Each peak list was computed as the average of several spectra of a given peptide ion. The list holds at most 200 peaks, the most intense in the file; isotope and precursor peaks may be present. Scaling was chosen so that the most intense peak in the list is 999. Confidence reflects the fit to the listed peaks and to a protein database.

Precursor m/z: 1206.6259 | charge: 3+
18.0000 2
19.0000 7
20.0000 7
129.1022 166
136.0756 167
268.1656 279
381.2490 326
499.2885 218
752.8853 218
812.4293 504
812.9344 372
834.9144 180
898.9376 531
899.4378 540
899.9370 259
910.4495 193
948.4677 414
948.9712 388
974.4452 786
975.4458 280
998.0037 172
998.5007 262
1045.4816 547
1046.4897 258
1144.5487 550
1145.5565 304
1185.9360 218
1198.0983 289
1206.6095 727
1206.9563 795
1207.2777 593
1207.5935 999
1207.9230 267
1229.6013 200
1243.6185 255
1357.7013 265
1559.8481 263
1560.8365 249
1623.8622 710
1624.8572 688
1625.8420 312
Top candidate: GAITGVDTSKEGLQFYEVVPVALVVAGTQM[Oxidation]ATGHR 90%
PTMs: oxidation on M30 | Formula: C159H257N43O51S | Theoretical neutral mass: 3616.8559 Da | Share of listed intensity explained: 91% | Cleavages seen: 10 of 34 | Protein match: Uncharacterized lipoprotein YdcL (ydcL, P64451) | Location: 124-158
Peaks accounted for:
ion	m/z
p(3+) M+3	1207.5935
p(3+) M+1	1206.9563
y9	974.4452
p(3+)	1206.6095
y16	1623.8622
y16 M+1	1624.8572
p(3+) M+2	1207.2777
y11	1144.5487
y10	1045.4816
b17(2+) M+1	899.4378
b17(2+)	898.9376
y16(2+)	812.4293
b18(2+)	948.4677
b18(2+) M+1	948.9712
y16(2+) M+1	812.9344
internal-PVAL	381.2490
y16 M+2	1625.8420
y11 M+1	1145.5565
y9 M+1	975.4458
internal-PVA	268.1656
b14	1357.7013
y16-CH4SO	1559.8481
b19(2+) M+1	998.5007
b17(2+) M+2	899.9370
y10 M+1	1046.4897
y12	1243.6185
y16-CH4SO M+1	1560.8365
b15(2+)	752.8853
b6	499.2885
y9-CH4SO	910.4495
b19(2+)	998.0037
immonium Y	136.0756

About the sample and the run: Biological source: Escherichia coli. Fragmentation mode: HCD.